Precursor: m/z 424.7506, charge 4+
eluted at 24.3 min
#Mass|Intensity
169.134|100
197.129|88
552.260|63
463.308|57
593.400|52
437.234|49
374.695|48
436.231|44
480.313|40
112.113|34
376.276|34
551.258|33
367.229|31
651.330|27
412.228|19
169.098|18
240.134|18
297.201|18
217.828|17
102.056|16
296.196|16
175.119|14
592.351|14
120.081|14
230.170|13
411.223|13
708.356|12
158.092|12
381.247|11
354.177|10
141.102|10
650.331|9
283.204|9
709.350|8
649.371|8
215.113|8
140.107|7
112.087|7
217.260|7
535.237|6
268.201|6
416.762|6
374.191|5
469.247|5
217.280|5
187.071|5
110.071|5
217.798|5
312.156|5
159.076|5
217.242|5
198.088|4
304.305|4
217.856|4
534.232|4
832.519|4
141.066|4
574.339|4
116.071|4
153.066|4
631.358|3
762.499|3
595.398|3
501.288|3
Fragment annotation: 376.276 is y1 +K(tmt), 463.308 is y2 +S, 592.351 is y3 +E, 649.371 is y4 +G, 367.229 is b1 +(tmt)-H, 480.313 is b2 +L, 593.400 is b3 +I, 297.201 is b3(2+), 381.247 is b5(2+) +PA, 832.519 is b6 +A, 416.762 is b6(2+), 574.339 is y3-18, 631.358 is y4-18, 240.134 is int. PAA, 354.177 is int. PAAN, 102.056 is Imm-E, 110.071 is Imm-H, 230.170 is tag ion
Interpretation: (tmt)-HLIPAANTGESK(tmt)
ID confidence: 0.99
Alternative assignments: -
Theoretical neutral mass: 1694.9721 Da
Precursor error: +0.7 ppm
Bonds covered: 9 of 11
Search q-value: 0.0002
Organism: Rattus norvegicus
Neutral mass: 1694.973 Da
Order taken from the database: P4-A5, N7-T8

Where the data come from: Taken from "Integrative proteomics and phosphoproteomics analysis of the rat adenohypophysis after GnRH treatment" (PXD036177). This one is from Rattus norvegicus. Sample details: material: adenohypophysis; multiplexed conditions: negative control and GnRH (gonadorelin) treated. Digestion of the proteins employed trypsin. Acquired on Q Exactive HF with HCD.